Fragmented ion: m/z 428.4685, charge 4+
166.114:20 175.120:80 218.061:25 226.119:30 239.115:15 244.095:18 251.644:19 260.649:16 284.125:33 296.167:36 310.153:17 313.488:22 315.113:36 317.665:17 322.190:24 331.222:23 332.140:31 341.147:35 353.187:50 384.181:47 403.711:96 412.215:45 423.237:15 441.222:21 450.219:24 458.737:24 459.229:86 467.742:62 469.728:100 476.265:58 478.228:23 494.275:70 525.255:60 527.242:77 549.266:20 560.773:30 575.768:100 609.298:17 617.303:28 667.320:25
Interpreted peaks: y2^2+ at 166.11; y1 at 175.12; int HT at 239.12; int DQ at 244.10; int PAD at 284.13; b6^2+ at 296.17; int AHT at 310.15; y5^2+ at 317.67; b3 at 322.19; y2 at 331.22; y6^2+ at 353.19; y7^2+ at 403.71; b4 at 423.24; y8-H2O^2+ at 458.74; y8-NH3^2+ at 459.23; y8^2+ at 467.74; b5-H2O at 476.27; b5 at 494.28; y9^2+ at 525.26; y10^2+ at 560.77; y11^2+ at 609.30; y5-NH3 at 617.30
Call: LAHTAPADQTASSERR
Estimated confidence: 99%
PTMs: none | Chemical formula: C69H115N25O26 | Theoretical neutral mass: 1709.8445 Da | Precursor mass error: +0.2 ppm | Matched intensity: 56% | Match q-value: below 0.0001 | From protein: ABC transporter, ATP-binding/permease protein (SPO2335, Q5LQZ7) | Position in protein: 5-20 | Species: Ruegeria pomeroyi | Stretches of unproven order: L1-H3, S12-E14

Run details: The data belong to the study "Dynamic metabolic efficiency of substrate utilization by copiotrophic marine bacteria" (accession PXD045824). The study covers Alteromonas macleodii and Ruegeria pomeroyi DSS-3. The sample: strain: DSS-3; material: cells; medium: acetate. Digestion enzyme: trypsin. Instrument of acquisition: Orbitrap Fusion.